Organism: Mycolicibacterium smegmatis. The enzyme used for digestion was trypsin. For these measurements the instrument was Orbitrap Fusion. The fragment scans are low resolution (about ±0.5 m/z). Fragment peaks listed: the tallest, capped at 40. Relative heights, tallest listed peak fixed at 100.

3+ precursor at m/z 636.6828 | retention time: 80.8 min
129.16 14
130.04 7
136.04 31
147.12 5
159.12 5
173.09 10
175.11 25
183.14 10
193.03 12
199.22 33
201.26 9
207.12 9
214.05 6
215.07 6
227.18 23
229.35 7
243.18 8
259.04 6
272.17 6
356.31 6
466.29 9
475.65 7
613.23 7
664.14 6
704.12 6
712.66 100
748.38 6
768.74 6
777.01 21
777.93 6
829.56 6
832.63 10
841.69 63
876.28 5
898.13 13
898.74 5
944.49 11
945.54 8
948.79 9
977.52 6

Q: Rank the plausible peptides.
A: LLEEPILRPGSWIGGDR [very strong, 99%]

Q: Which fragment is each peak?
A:
159.12  immonium W
175.11  y1
199.22  a2
227.18  b2
272.17  y2-H2O
356.31  b3
664.14  y12++
712.66  y13++
777.01  y14++
832.63  y15-H2O++
841.69  y15++
898.13  y16++
944.49  y9
945.54  y9 M+1

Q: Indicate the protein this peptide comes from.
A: Phosphoenolpyruvate carboxylase (ppc, A0QWX4), residues 260 to 276.

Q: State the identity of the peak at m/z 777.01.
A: At m/z 777.01 the ion is y14++, which denotes the last 14 residues (EPILRPGSWIGGDR), charge 2+.